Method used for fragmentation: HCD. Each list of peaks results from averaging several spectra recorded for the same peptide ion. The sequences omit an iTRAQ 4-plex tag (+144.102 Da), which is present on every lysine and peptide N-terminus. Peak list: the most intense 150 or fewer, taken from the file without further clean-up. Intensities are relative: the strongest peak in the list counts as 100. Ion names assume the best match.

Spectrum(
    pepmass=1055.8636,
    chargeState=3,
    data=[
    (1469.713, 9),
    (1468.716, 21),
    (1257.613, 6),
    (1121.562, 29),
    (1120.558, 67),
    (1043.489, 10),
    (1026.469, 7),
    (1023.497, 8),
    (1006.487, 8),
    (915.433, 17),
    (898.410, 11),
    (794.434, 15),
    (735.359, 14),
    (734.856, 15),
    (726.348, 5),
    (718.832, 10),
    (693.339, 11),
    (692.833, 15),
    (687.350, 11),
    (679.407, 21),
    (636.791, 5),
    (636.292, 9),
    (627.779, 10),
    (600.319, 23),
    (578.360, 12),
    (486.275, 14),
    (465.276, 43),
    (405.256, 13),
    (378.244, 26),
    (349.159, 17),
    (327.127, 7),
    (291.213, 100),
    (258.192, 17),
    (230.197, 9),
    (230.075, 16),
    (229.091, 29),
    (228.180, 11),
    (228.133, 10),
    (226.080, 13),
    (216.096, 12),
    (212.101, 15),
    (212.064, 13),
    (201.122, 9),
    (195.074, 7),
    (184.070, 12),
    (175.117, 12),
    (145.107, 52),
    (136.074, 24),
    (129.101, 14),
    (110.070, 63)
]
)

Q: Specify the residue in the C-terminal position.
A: Lysine (K)

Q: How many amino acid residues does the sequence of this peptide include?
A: Number of residues: 26.

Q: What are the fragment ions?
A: 291.213 is y1 +K, 378.244 is y2 +S, 465.276 is y3 +S, 578.360 is y4 +I, 679.407 is y5 +T, 794.434 is y6 +D, 1023.497 is y8 +ND, 1120.558 is y9 +P, 1257.613 is y10 +H, 1468.716 is y12 +PN, 734.856 is y12^2, 258.192 is b1 +L, 486.275 is b3 +NN, 600.319 is b4 +N, 687.350 is b5 +S, 915.433 is b7 +NN, 1043.489 is b8 +Q, 726.348 is y12-NH3^2, 898.410 is b7-NH3, 1026.469 is b8-NH3, 230.197 is a1, 201.122 is int(LS), 212.101 is int(PN), 228.133 is int(NL), 229.091 is int(NN), 230.075 is int(ND), 327.127 is int(PND), 349.159 is int(PNH), 110.070 is immonium H, 145.107 is whole tag, 735.359 is y12^2 13C, 1121.562 is y9 13C, 1469.713 is y12 13C

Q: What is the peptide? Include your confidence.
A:
1) LNNNSNNQNNLSLLPNHPNDDTISSK | 0.99

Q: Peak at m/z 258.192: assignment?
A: Assignment for m/z 258.192: b1, i.e. the first residue (L), charge 1+.